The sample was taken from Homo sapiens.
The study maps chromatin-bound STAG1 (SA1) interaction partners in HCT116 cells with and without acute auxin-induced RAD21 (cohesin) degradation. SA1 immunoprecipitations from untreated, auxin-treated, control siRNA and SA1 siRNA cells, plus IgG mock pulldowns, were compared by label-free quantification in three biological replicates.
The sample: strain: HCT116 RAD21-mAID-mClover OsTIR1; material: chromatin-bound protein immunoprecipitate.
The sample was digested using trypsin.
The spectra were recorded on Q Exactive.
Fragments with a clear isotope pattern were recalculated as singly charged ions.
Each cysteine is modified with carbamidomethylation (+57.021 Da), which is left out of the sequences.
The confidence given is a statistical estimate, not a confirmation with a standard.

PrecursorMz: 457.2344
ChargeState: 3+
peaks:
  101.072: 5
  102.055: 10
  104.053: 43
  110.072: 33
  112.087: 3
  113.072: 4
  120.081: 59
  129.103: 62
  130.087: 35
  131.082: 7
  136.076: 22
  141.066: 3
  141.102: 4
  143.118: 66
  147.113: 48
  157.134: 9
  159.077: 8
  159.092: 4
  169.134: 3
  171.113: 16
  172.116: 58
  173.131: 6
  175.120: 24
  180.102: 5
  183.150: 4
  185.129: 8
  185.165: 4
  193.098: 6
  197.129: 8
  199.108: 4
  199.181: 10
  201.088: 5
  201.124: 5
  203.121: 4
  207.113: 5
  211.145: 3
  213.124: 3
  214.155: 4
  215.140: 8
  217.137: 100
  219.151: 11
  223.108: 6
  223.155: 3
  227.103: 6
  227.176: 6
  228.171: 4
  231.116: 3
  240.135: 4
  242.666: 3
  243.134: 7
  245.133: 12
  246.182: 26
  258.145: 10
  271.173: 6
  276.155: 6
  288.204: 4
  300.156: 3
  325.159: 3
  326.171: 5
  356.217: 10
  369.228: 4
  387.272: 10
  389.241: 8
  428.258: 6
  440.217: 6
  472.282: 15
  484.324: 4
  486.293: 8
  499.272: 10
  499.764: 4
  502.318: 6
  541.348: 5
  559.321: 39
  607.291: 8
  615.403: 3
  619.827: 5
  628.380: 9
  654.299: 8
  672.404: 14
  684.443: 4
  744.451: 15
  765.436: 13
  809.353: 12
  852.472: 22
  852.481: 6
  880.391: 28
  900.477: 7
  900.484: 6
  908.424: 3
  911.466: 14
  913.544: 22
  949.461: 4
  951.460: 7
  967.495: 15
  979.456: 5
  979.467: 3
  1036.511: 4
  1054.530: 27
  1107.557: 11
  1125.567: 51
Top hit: MIASDSHRPEVK, probability 99%
Modifications: none | Elemental formula: C57H96N18O19S | Explained intensity: 42% | Bonds covered: 10 of 11 | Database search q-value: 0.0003 | Organism: Homo sapiens | Measured neutral mass: 1368.681 Da | Order not shown by the fragments: P9-E10
Annotation: a2 at 217.137 | y1-18 at 129.103 | y10 at 1125.567 | y1 at 147.113 | immonium M at 104.053 | y1-17 at 130.087 | immonium H at 110.072 | y9 at 1054.530 | y2 at 246.182 | y7 at 852.472 | y4 at 472.282 | y8 at 967.495 | y6 at 765.436 | b2 at 245.133 | y10-18 at 1107.557 | immonium E at 102.055 | y5 at 628.380 | y11^2 at 619.827 | internal-PEV at 326.171 | y9-18 at 1036.511 | y2-18 at 228.171 | immonium R-17 at 112.087